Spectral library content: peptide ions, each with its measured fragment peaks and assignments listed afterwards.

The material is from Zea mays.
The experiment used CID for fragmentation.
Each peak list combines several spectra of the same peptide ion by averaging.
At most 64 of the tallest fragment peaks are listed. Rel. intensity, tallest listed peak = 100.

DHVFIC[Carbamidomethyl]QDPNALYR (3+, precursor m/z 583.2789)
243.138 13
295.177 10
313.151 15
329.175 11
341.724 14
348.108 14
358.681 11 y6-NH3^2+
367.197 24 y6^2+
381.721 16
390.223 15
402.256 12
405.252 10
424.207 12
432.172 10
438.208 17
450.189 14
479.741 12
490.876 13
493.217 13
493.249 18
499.221 55 b4
522.311 14
523.297 13
524.250 15
529.596 14
552.733 24
561.212 11
564.281 10
575.777 10
577.925 10
592.614 21
598.364 16
610.325 13
612.294 41
618.337 13
624.752 13
627.345 12
629.331 13
630.265 12
637.325 13
638.325 14
643.651 15
647.301 18
653.822 11
657.194 10
678.332 22
679.802 17
702.817 12
710.312 17
713.325 11
713.390 16
714.399 18
716.364 21 y6-NH3
733.386 100 y6
733.817 18
743.821 62
772.331 30 b6
787.326 13
789.306 13
816.913 15
848.410 11 y7
943.495 13
1015.411 11 b8
1155.458 12
How sure: 0.99

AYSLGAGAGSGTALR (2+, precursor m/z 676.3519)
113.087 24
136.082 50
136.688 24
145.031 24
155.121 24
171.124 24
175.070 24
175.117 50 y1
194.116 24
197.143 24
200.104 24 internal-AGA
201.079 24
201.119 24
205.061 24
207.111 24
207.113 24 a2
207.115 24
207.125 24
208.101 24
211.140 24
214.163 24
235.098 24
235.100 24
235.107 24 b2
235.122 24
235.126 24
240.137 24 internal-SLG-H2O
240.144 24
243.353 24
246.156 24
250.109 24
255.249 24
258.147 24 internal-SLG
258.152 24
260.084 24
260.100 24
260.207 24
263.130 24
263.133 24
266.155 24
267.121 24
267.132 24
271.176 24 y2-NH3
275.296 24
304.132 50 b3-H2O
304.134 50
517.305 50
517.311 50 y5
535.299 50
538.188 50
604.332 50 y6
661.365 50 y7
732.402 50 y8
789.420 50 y9
789.428 50
789.459 50
860.481 50
869.501 50
917.466 50
917.474 50
917.479 50 y11
917.487 100
917.513 50
1117.602 74 y13
How sure: 0.99

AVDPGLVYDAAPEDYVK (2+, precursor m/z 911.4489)
367.227 10 internal-PGLV
383.187 13 b4
409.239 7 y3
440.206 10 b5
524.261 6 y4
525.296 12 a6
553.289 55 b6
652.356 64 b7
716.349 6
750.354 51 y6
768.872 100 y14^2+
815.420 13 b8
821.394 21 y7
826.386 27 y15^2+
826.887 33 y15^2+ iso1
892.432 22 y8
902.424 15 parent-H2O^2+
930.447 5 b9
1002.486 5
1007.454 24 y9
1072.518 9 b11
1170.515 52 y10
1269.585 20 y11
How sure: 0.99

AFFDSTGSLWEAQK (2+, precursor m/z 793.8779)
191.114 8 a2
219.109 14 b2
263.095 9 internal-FD
342.196 33
346.203 20 y3
350.128 9 internal-FDS
366.176 14 b3
410.165 12 internal-FFD
475.244 37 y4
481.201 30 b4
522.216 9
540.236 10 a5
550.222 7 b5-H2O
565.789 24
568.231 19 b5
633.257 9
651.266 15 b6-H2O
661.320 60 y5
666.805 10
669.278 13 b6
675.810 19 y12-H2O^2+
684.815 39 y12^2+
708.297 11
726.299 9 b7
758.348 12 y13^2+
774.403 30 y6
775.854 12
776.357 13
784.862 15 parent-H2O^2+
785.359 17 parent-NH3^2+
813.331 9 b8
853.479 13
861.435 39 y7
908.402 14 b9-H2O
918.456 100 y8
926.412 10 b9
1019.502 60 y9
1070.514 9
1106.533 56 y10
1129.569 31
1130.572 58
1221.559 55 y11
1368.628 25 y12
How sure: 0.99